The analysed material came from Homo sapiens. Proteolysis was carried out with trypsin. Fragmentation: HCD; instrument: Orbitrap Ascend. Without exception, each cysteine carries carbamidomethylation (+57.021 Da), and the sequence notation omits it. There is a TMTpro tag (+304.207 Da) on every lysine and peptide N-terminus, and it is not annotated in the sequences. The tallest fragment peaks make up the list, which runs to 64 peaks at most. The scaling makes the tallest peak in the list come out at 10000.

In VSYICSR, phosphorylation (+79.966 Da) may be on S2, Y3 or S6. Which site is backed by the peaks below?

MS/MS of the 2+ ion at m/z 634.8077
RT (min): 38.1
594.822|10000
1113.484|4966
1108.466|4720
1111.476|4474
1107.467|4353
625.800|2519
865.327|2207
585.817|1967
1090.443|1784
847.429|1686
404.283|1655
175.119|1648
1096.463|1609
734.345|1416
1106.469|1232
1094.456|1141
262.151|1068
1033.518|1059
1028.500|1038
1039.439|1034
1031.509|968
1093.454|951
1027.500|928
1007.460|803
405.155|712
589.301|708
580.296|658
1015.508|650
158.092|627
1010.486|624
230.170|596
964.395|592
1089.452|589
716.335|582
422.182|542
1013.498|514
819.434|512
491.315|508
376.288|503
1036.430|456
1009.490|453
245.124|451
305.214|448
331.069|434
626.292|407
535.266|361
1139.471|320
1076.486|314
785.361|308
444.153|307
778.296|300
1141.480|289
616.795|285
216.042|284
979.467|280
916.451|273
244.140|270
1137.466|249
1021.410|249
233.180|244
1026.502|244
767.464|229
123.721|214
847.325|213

A fit to b2 at 491.315 and y5 at 778.296 is obtained with Y3 and not with S2. Supporting ion data: y2 at 262.151, b3 at 734.345 and b4 at 847.429. Fit: Y3, not S6. The modification sits at Y3, so the peptide is VSY(+79.97)ICSR.

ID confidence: 0.99
Fragment annotation:
| m/z | ion |
|---|---|
| 158.092 | y1-NH3 |
| 175.119 | y1 |
| 216.042 | imm(Y(ph)) |
| 244.140 | y2-H2O |
| 245.124 | y2-NH3 |
| 262.151 | y2 |
| 305.214 | whole tag |
| 376.288 | a1 |
| 404.283 | b1 |
| 405.155 | y3-NH3 |
| 422.182 | y3 |
| 444.153 | internal SY(+79.97)I |
| 491.315 | b2 |
| 535.266 | y4 |
| 585.817 | p-H3PO4^2+ |
| 625.800 | p-H2O^2+ |
| 626.292 | p-NH3^2+ |
| 716.335 | b3-H2O |
| 734.345 | b3 |
| 778.296 | y5 |
| 819.434 | a4 |
| 847.429 | b4 |
| 865.327 | y6 |
| 979.467 | a5 |
| 1007.460 | b5 |
| 1076.486 | b6-H2O |